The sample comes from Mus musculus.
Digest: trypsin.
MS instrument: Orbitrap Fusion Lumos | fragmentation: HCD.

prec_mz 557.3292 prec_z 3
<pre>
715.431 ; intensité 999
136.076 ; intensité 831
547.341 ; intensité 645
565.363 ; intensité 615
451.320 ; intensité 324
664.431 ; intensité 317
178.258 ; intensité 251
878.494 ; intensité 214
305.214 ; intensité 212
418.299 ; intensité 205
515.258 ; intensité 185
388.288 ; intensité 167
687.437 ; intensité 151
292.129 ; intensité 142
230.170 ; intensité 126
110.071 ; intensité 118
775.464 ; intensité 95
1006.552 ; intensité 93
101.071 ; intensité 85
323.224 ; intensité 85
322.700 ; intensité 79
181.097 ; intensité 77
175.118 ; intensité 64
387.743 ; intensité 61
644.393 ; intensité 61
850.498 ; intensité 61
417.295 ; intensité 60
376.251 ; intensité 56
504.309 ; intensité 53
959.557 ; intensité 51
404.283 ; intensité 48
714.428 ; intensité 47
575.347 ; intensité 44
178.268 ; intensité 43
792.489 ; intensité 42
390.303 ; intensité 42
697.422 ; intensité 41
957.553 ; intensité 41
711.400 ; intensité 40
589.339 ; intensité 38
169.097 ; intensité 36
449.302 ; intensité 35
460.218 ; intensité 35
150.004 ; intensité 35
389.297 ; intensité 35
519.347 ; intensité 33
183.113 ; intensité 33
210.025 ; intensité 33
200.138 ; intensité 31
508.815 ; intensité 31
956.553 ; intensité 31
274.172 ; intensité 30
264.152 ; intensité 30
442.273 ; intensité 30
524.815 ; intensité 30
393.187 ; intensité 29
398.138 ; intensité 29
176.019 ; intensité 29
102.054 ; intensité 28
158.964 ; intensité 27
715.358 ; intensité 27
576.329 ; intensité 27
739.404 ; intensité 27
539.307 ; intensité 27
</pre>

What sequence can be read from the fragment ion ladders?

A precursor at m/z 557.3292 with charge 3+ means a neutral mass of 1668.966 Da.

y ladder (C-terminus first), start = water + proton (19.018):
y1 451.320: +432.302 = K(+304.21)
y2 565.363: +114.043 = N
y3 664.431: +99.068 = V
y4 792.489: +128.058 = Q
From the last y ion up to MH+: 877.48 = a gap (residues unknown)

b-ion series, N-terminus onward, starting at 1.007 (a proton):
b1 418.299: +417.292 = L/I with the terminal +304.21
b2 547.341: +129.042 = E
b3 644.393: +97.052 = P
b4 715.431: +71.038 = A
b5 878.494: +163.063 = Y
b6 1006.552: +128.058 = Q
From the last b ion to the whole peptide (MH+, less water): 645.41 = a gap (residues unknown)

Sequence matched: [TMTpro]-LEPAYQVNK[TMTpro] (theoretical mass 1668.970 Da). Caveat: nothing in these steps tells L from I.

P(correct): 99%
Assignments: 101.071 Imm-Q | 102.054 Imm-E | 136.076 Imm-Y | 169.097 internal PA | 292.129 internal YQ | 305.214 whole tag | 390.303 a1 | 418.299 b1 | 451.320 y1 | 460.218 internal PAYQ | 519.347 a2 | 547.341 b2 | 565.363 y2 | 644.393 b3 | 664.431 y3 | 687.437 a4 | 697.422 b4-H2O | 715.431 b4 | 775.464 y4-NH3 | 792.489 y4 | 850.498 a5 | 878.494 b5 | 1006.552 b6